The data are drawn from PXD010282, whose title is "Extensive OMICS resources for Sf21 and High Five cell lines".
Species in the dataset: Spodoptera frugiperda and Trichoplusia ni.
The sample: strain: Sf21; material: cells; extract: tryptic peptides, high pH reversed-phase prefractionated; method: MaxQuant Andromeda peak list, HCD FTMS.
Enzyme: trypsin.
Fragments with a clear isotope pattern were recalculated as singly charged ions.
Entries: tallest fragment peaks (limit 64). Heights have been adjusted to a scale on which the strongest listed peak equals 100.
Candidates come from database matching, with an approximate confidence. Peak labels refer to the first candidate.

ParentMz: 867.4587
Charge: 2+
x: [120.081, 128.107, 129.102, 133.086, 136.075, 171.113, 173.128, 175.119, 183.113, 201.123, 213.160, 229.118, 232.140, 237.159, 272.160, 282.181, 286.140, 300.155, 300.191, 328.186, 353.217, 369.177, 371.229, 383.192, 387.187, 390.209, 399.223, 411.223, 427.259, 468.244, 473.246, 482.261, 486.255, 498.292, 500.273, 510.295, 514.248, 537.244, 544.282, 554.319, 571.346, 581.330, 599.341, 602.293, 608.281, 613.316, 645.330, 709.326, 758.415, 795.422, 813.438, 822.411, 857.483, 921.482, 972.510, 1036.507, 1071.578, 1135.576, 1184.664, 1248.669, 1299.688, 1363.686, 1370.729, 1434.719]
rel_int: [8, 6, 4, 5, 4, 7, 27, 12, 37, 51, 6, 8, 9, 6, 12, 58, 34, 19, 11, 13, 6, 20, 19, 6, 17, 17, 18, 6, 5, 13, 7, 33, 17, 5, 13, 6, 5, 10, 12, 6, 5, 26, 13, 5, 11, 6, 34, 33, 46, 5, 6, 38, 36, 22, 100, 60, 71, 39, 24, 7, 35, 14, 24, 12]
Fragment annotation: 175.119: y1, 232.140: y2, 390.209: y4, 537.244: y5, 608.281: y6, 709.326: y7, 822.411: y8, 921.482: y9, 1036.507: y10, 1135.576: y11, 1248.669: y12, 1363.686: y13, 1434.719: y14, 201.123: b2, 300.191: b3, 371.229: b4, 486.255: b5, 599.341: b6, 813.438: b8, 473.246: y5-CH4SO, 544.282: y6-CH4SO, 645.330: y7-CH4SO, 758.415: y8-CH4SO, 857.483: y9-CH4SO, 972.510: y10-CH4SO, 1071.578: y11-CH4SO, 1184.664: y12-CH4SO, 1299.688: y13-CH4SO, 1370.729: y14-CH4SO, 183.113: b2-H2O, 282.181: b3-H2O, 353.217: b4-H2O, 468.244: b5-H2O, 581.330: b6-H2O, 795.422: b8-H2O, 173.128: a2, 571.346: a6, 171.113: int VA, 213.160: int LV, 229.118: int DL, 272.160: int TVA, 286.140: int VAD, 300.155: int ADL, 328.186: int DLV, 387.187: int TVAD, 399.223: int VADL
Potential peptides:
  VTVADLVDVITAM[Oxidation]GTGR | 99%
Mods: oxidation on M13
Theoretical neutral mass: 1732.9029 Da
Error: -0.1 ppm
Explained intensity: 88%
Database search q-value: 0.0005
Measured neutral mass: 1732.903 Da